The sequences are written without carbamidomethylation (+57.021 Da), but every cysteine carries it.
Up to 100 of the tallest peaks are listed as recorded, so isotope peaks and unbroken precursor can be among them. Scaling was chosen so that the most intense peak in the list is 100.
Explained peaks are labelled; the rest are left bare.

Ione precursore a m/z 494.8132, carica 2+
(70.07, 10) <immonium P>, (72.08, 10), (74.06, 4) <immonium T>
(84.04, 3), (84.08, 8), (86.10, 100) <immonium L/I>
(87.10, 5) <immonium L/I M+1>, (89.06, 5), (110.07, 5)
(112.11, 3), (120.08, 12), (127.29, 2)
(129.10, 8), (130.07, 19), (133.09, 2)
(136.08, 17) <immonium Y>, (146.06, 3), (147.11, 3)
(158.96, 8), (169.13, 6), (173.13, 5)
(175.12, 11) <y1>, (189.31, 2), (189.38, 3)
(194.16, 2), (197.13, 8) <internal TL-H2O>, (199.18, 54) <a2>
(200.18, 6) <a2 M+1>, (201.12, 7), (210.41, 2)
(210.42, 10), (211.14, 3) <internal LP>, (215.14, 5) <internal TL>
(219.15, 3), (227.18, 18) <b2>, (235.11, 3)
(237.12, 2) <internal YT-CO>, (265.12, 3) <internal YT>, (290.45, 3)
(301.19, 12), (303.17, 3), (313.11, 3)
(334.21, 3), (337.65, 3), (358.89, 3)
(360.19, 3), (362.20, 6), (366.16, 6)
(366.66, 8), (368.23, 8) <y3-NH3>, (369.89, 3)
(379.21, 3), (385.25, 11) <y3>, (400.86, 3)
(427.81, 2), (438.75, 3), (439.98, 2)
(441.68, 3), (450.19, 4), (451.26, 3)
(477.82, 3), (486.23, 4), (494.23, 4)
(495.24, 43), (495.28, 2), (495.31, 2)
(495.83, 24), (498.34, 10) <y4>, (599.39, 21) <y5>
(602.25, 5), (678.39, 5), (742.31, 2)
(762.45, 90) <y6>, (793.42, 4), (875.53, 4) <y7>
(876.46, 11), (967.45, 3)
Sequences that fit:
- LIYTLPLR (confident)
Molecular formula: C48H81N11O11 | Intensity explained: 54% | Cleavages seen: 6 of 7 | From protein: CRISPR-associated nuclease/helicase Cas3 (cas3, A0A2K5ATK8) | Position in protein: 339-346 | Precursor neutral mass: 987.612 Da

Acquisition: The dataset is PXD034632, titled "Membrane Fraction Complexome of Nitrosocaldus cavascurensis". The sample was sourced from Candidatus Nitrosocaldus cavascurensis. The sample: material: cell membrane fraction; medium: freshwater medium with 1 mM ammonium chloride and 1 mM pyruvate; setting: bioreactor batch culture at 68 °C, pH 7.0; extract: n-dodecyl-beta-D-maltoside solubilized membrane proteins, blue-native PAGE gel bands. The proteins underwent trypsin digestion. Mass spectrometer: Q Exactive HF. Peaks come from MaxQuant's processed lists, in which most multiply charged fragments are given as 1+.